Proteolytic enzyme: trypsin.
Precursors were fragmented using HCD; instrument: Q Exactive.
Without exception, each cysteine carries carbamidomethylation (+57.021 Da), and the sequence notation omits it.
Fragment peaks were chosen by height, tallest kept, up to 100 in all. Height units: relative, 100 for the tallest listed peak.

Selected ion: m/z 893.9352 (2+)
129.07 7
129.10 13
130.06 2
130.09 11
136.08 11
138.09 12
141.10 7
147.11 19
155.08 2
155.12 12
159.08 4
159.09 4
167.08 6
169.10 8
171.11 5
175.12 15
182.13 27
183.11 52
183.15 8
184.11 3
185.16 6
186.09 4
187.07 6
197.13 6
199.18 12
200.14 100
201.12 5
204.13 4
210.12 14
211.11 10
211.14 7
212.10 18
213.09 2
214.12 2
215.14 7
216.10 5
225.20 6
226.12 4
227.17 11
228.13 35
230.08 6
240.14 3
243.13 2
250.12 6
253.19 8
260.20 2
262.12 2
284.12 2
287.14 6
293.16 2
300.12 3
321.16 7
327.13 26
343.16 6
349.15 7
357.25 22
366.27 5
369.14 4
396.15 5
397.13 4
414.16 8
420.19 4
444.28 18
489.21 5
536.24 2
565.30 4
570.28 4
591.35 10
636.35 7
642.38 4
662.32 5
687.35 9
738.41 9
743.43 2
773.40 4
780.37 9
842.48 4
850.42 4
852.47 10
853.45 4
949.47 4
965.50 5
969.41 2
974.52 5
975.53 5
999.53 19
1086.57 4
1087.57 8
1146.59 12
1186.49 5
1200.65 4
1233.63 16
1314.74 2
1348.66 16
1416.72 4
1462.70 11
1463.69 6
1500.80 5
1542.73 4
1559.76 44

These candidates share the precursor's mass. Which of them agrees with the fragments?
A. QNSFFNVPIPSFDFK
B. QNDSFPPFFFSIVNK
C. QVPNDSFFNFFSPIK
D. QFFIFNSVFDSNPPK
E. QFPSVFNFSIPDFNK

C: QVPNDSFFNFFSPIK.

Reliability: 0.90
Marked peaks: 129.10 y1-H2O; 130.09 y1-NH3; 147.11 y1; 183.15 internal-PI-CO; 184.11 internal-PN-CO; 197.13 internal-VP; 200.14 a2; 210.12 b2-H2O; 211.11 b2-NH3; 211.14 internal-PI; 212.10 internal-PN; 228.13 b2; 230.08 internal-ND; 260.20 y2; 262.12 internal-FN; 327.13 internal-PND; 357.25 y3; 414.16 internal-PNDS; 444.28 y4; 536.24 b5-H2O; 591.35 y5; 738.41 y6; 780.37 y13^2+; 852.47 y7; 999.53 y8; 1146.59 y9; 1233.63 y10; 1348.66 y11; 1462.70 y12; 1542.73 y13-NH3; 1559.76 y13